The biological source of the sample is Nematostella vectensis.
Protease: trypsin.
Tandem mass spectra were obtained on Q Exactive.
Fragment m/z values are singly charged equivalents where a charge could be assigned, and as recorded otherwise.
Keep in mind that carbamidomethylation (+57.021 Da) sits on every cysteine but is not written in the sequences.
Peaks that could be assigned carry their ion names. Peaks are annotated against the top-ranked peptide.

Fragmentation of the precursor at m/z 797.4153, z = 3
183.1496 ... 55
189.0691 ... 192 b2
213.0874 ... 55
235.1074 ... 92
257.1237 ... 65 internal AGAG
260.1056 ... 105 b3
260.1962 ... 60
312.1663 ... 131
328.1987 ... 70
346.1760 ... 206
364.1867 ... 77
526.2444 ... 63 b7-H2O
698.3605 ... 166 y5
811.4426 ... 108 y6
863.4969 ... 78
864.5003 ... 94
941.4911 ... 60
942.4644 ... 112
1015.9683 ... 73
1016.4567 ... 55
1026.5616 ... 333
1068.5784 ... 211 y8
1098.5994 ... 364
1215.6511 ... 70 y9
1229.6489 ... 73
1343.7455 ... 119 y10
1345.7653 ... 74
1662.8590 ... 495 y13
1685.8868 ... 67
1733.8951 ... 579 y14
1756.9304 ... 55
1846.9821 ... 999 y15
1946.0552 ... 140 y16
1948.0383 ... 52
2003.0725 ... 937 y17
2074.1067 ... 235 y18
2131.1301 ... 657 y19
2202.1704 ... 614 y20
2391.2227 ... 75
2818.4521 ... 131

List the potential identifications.
GMAGAGVLAGFDKFKELYVNFR
Confidence: confident

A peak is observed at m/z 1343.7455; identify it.
The peak at m/z 1343.7455 is assigned to y10, which represents the last 10 residues (KFKELYVNFR), charge 1+.

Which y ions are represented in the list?
y5, y6, y8, y9, y10, y13, y14, y15, y16, y17, y18, y19 and y20.

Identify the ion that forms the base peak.
The signal at m/z 1846.9821 corresponds to y15, namely the last 15 residues (LAGFDKFKELYVNFR), charge 1+.

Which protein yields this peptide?
ADP/ATP translocase (NEMVEDRAFT_v1g239511, A7RN38), residues 279 to 300.